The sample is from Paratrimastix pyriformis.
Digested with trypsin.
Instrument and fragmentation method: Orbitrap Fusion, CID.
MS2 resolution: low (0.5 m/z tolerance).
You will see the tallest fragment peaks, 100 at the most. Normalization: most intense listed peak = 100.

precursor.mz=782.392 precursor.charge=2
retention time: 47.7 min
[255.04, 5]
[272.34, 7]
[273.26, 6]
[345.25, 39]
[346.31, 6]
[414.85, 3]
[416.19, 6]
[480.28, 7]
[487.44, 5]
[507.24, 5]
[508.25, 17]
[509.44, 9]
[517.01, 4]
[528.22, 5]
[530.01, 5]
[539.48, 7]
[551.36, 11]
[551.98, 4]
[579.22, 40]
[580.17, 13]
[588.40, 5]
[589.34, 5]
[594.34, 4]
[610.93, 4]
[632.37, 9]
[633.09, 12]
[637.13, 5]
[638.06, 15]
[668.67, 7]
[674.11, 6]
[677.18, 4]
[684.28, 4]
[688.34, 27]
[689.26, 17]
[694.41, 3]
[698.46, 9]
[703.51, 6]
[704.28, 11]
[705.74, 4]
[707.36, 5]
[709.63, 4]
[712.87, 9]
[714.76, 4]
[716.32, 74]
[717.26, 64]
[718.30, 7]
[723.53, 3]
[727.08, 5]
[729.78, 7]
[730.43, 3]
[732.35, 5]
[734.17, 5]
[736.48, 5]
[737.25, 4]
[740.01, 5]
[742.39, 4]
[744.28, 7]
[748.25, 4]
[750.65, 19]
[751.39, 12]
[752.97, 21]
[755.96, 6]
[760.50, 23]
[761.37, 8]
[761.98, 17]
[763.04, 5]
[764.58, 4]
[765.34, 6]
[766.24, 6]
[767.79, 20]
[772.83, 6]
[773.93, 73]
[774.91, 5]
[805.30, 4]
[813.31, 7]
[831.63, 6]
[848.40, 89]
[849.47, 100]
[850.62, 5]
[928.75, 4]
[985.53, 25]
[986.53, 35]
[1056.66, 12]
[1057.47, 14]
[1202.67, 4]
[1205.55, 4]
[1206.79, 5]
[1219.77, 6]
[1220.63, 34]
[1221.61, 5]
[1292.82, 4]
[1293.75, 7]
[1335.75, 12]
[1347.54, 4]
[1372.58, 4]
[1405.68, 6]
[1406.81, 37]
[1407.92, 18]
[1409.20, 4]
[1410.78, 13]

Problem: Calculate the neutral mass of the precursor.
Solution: 1562.769 Da; that is (m/z − 1.00728) times 2.

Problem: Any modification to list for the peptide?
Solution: Yes. Modification list: a TMT 6/10/11-plex tag on the N-terminus.

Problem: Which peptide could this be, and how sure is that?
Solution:
1) [TMT6plex]-DYAHPYTAGSPR (almost certain)

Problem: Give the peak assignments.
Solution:
* 272.34 = y2
* 416.19 = y4
* 487.44 = y5
* 588.40 = y6
* 751.39 = y7
* 848.40 = y8
* 985.53 = y9
* 1056.66 = y10
* 345.25 = b1
* 508.25 = b2
* 579.22 = b3
* 716.32 = b4
* 813.31 = b5
* 1205.55 = b9
* 698.46 = b4-H2O
* 480.28 = a2
* 551.36 = a3
* 688.34 = a4
* 580.17 = b3 13C

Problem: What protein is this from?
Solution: Transmembrane protein (PAPYR_3475, A0ABQ8UMN6), residues 99 to 110.

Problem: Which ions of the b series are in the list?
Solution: b1, b2, b3, b4, b5 and b9.

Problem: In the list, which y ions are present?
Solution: y2, y4, y5, y6, y7, y8, y9 and y10.